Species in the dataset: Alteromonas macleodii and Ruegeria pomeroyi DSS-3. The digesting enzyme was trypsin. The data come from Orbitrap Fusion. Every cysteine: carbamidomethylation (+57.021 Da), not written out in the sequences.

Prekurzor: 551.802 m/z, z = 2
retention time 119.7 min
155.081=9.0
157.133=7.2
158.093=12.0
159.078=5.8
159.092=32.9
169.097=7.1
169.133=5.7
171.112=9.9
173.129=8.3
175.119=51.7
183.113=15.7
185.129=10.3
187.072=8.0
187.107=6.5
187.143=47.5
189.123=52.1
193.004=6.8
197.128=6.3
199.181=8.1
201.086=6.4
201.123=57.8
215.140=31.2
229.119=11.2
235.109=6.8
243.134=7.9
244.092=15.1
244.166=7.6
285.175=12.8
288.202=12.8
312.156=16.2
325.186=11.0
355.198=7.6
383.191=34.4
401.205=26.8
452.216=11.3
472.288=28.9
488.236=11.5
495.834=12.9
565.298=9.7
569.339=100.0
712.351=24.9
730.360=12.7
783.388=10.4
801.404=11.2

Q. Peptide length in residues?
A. The peptide is 11 residues long.

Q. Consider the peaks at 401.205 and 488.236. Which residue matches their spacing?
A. With a residue mass of 87.032, serine (S) matches the gap of 87.031.

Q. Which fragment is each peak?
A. y2 +LG (189.123), b2 +EV (229.119), b4 +TA (401.205), b5 +S (488.236), b7 +IE (730.360), b8 +A (801.404), y2-H2O (171.112), b3-H2O (312.156), b4-H2O (383.191), b7-H2O (712.351), b8-H2O (783.388), a2 (201.123)

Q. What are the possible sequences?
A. EVTASIEAILG
Match confidence: confident, 99%